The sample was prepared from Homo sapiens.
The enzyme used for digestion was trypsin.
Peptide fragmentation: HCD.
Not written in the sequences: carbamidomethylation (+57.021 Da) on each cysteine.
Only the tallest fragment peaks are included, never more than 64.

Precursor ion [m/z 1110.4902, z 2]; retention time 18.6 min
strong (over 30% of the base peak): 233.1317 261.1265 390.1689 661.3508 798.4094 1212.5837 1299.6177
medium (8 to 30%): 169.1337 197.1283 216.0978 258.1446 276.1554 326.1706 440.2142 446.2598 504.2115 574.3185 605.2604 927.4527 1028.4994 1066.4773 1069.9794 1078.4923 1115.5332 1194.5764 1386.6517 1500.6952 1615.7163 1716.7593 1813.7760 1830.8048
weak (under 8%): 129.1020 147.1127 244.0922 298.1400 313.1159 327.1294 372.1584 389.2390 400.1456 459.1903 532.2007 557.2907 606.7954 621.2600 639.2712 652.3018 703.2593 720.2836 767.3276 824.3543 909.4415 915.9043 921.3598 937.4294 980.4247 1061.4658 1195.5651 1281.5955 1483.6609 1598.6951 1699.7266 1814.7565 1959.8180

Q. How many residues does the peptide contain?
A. Number of residues: 20.

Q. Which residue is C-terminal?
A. K, lysine.

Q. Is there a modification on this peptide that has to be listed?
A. Yes. Mods: oxidation on M1.

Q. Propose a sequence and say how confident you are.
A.
#1 M(ox)LENTDNSSPSTEHSQGLEK | 0.99

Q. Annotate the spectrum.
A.
| m/z | ion |
|---|---|
| 129.1020 | y1-18 |
| 147.1127 | y1 |
| 197.1283 | b2-64 |
| 216.0978 | int(NT) |
| 233.1317 | a2 |
| 244.0922 | int(EN) |
| 258.1446 | y2-18 |
| 261.1265 | b2 |
| 276.1554 | y2 |
| 326.1706 | b3-64 |
| 372.1584 | b3-18 |
| 389.2390 | y3 |
| 390.1689 | b3 |
| 440.2142 | b4-64 |
| 446.2598 | y4 |
| 504.2115 | b4 |
| 557.2907 | y5-17 |
| 574.3185 | y5 |
| 605.2604 | b5 |
| 606.7954 | y11^2 |
| 639.2712 | int(PSTEHS) |
| 661.3508 | y6 |
| 703.2593 | b6-17 |
| 720.2836 | b6 |
| 798.4094 | y7 |
| 909.4415 | y8-18 |
| 915.9043 | y17^2 |
| 921.3598 | b8 |
| 927.4527 | y8 |
| 980.4247 | y18^2 |
| 1028.4994 | y9 |
| 1078.4923 | p-64^2 |
| 1115.5332 | y10 |
| 1194.5764 | y11-18 |
| 1195.5651 | y11-17 |
| 1212.5837 | y11 |
| 1281.5955 | y12-18 |
| 1299.6177 | y12 |
| 1386.6517 | y13 |
| 1483.6609 | y14-17 |
| 1500.6952 | y14 |
| 1598.6951 | y15-17 |
| 1615.7163 | y15 |
| 1699.7266 | y16-17 |
| 1716.7593 | y16 |
| 1813.7760 | y17-17 |
| 1830.8048 | y17 |

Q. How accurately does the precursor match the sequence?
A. That is an error of +0.5 ppm, since the calculated m/z is 1110.4897.

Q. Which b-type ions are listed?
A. b2, b3, b4, b5, b6 and b8.

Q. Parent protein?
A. Zinc finger CCCH-type antiviral protein 1-like (ZC3HAV1L, Q96H79), residues 249 to 268.

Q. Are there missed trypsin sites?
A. There are none.